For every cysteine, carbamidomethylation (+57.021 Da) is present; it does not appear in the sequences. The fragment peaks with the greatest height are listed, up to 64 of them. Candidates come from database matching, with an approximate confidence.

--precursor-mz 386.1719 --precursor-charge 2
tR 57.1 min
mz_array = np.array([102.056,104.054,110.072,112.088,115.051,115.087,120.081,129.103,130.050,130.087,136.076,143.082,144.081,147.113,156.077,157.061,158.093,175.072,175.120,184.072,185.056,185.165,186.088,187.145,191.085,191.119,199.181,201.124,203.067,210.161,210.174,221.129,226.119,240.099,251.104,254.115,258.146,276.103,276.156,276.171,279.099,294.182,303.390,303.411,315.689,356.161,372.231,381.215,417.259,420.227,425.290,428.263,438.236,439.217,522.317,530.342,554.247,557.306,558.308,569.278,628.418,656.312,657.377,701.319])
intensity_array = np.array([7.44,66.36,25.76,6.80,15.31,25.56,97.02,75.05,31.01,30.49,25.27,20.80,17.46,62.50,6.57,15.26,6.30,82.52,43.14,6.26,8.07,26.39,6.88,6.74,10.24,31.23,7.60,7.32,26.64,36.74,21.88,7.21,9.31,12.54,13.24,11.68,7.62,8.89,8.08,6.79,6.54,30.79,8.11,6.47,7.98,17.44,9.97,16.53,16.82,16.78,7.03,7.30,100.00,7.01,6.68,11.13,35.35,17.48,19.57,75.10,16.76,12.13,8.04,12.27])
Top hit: DSMGSFK
Est. probability: 99%
Next best: -
Modified residues: none
Error: +3.1 ppm
Share of listed intensity explained: 51%
Bonds covered: 6 of 6
Protein: Small ribosomal subunit protein uS5m (mRpS5, Q8SYP9)
Species: Drosophila melanogaster
Observed mass: 770.329 Da
Annotated peaks: 147.11 (y1) | 294.18 (y2) | 381.22 (y3) | 438.24 (y4) | 569.28 (y5) | 656.31 (y6) | 203.07 (b2) | 129.10 (y1-H2O) | 130.09 (y1-NH3) | 276.17 (y2-H2O) | 420.23 (y4-H2O) | 185.06 (b2-H2O) | 175.07 (a2) | 276.10 (internal SMG) | 104.05 (imm(M)) | 120.08 (imm(F))

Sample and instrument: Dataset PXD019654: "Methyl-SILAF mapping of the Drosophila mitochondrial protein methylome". The analysed material came from Drosophila melanogaster. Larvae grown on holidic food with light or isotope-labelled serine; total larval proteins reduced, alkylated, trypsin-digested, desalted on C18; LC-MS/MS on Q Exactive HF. Cleaved with trypsin. Fragmentation method: HCD.